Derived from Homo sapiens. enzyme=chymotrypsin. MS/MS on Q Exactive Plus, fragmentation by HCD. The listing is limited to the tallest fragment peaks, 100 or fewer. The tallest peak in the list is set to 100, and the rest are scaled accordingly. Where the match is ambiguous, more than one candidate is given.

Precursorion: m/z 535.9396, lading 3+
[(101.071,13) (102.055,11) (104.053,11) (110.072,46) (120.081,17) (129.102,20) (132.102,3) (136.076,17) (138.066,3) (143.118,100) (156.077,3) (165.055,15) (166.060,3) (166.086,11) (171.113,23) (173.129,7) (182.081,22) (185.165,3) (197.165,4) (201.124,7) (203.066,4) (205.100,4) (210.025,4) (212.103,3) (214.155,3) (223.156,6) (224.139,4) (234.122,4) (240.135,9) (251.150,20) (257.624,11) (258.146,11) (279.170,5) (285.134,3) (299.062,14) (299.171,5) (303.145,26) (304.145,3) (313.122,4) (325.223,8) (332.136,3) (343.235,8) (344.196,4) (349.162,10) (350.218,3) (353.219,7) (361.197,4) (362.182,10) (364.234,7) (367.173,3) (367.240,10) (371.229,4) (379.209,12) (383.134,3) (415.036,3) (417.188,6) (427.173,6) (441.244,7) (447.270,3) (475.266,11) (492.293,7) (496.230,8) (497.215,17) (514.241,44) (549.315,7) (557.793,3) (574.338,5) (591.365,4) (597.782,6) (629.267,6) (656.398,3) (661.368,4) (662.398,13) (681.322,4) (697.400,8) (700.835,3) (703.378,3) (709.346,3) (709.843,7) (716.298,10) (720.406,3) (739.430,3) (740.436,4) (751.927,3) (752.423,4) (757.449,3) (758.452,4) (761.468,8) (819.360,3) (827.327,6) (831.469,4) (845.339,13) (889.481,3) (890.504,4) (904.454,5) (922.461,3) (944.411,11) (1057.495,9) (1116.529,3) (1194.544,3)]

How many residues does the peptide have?
Residues: 14.

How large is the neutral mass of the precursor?
1604.797 Da = 3 × (m/z − 1.00728).

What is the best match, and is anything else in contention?
GLQLHLVESDPNHF
Assignment confidence: near certain

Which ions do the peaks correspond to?
166.09  y1 +F
303.15  y2 +H
417.19  y3 +N
514.24  y4 +P
257.62  y4²⁺
629.27  y5 +D
716.30  y6 +S
845.34  y7 +E
944.41  y8 +V
1057.50  y9 +L
1194.54  y10 +H
597.78  y10²⁺
171.11  b2 +GL
299.17  b3 +Q
549.32  b5 +LH
662.40  b6 +L
761.47  b7 +V
890.50  b8 +E
285.13  y2-H2O
496.23  y4-H2O
497.22  y4-NH3
827.33  y7-H2O
709.35  y12-H2O²⁺
709.84  y12-NH3²⁺
143.12  a2
203.07  int SD
212.10  int PN
223.16  int LH-CO
251.15  int LH
349.16  int PNH
350.22  int HLV
364.23  int LHL
379.21  int QLH
492.29  int LQLH
101.07  imm(Q)
102.06  imm(E)
110.07  imm(H)
120.08  imm(F)

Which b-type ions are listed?
b2, b3, b5, b6, b7 and b8.